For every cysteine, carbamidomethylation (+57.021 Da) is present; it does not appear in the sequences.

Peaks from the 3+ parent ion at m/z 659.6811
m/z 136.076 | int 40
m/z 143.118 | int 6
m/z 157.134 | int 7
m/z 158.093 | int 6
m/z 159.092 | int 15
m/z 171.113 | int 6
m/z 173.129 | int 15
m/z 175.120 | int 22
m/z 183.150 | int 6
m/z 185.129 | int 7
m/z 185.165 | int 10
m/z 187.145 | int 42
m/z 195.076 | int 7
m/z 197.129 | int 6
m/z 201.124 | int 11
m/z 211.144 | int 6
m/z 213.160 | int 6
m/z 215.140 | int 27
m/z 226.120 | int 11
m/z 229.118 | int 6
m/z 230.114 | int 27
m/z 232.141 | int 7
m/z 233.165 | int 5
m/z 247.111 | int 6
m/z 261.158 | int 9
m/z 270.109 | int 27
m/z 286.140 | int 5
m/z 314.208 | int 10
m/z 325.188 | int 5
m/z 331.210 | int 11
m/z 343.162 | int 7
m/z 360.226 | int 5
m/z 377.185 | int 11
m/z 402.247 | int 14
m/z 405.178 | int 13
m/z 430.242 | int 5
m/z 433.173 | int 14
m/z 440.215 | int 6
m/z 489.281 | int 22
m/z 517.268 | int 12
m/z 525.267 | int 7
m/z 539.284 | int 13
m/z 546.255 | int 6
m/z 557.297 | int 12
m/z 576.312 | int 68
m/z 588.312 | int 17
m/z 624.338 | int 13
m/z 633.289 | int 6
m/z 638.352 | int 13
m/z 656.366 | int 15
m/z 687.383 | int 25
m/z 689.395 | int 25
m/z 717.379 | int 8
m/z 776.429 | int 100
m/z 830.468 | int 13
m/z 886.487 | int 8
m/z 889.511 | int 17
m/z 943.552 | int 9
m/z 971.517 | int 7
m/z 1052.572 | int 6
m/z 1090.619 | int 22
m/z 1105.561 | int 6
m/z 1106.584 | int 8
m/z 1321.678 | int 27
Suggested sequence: TIVADGVPGDYISISSGLGR (confident)
Chemical formula: C86H141N23O30
Calculated mass: 1976.0215 Da
Mass error: +0.0 ppm
Cleavages seen: 13 of 19
Protein: histidine kinase (barA1, A0ABY3YRU7)
Organism: Streptomyces rimosus
Measured neutral mass: 1976.021 Da
Order taken from the database: T1-I2, A4-G6, P8-D10, G17-L18
Matched peaks: 136.076 = imm(Y); 143.118 = int(VA-CO); 158.093 = y1-NH3; 171.113 = int(VA); 173.129 = int(IS-CO); 175.120 = y1; 185.165 = int(IV-CO); 187.145 = a2; 197.129 = b2-H2O; 201.124 = int(IS); 213.160 = int(IV); 215.140 = b2; 232.141 = y2; 270.109 = int(PGD); 286.140 = int(VAD); 314.208 = b3; 343.162 = int(VADG); 402.247 = y4; 433.173 = int(PGDY); 489.281 = y5; 539.284 = b6-H2O; 546.255 = int(PGDYI); 557.297 = b6; 576.312 = y6; 633.289 = int(PGDYIS); 638.352 = b7-H2O; 656.366 = b7; 689.395 = y7; 776.429 = y8; 889.511 = y9; 1052.572 = y10; 1321.678 = y13

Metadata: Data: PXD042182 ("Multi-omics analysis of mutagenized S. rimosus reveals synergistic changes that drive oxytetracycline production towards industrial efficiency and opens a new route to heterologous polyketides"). The sample was taken from Streptomyces rimosus subsp. rimosus. Experimental condition: material: cells. Protease: trypsin. Acquired on Q Exactive HF. The peak lists were processed by MaxQuant, which moves fragments of known charge to their 1+ m/z.